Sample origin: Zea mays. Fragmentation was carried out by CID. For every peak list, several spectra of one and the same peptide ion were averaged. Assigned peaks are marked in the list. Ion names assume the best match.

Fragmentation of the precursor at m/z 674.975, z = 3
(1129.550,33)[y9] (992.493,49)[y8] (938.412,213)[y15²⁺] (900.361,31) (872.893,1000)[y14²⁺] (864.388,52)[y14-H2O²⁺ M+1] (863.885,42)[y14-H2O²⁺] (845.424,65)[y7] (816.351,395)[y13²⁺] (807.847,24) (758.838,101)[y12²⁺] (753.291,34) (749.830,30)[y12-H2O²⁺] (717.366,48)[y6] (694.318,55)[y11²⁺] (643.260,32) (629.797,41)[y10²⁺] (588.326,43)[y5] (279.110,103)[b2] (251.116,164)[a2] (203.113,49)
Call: FMLDEEEHFQEQLAEK (0.99)
Modifications: none
Share of listed intensity explained: 93%
Cleavages seen: 11 of 15
Residues whose order the peaks leave open: Q12-K16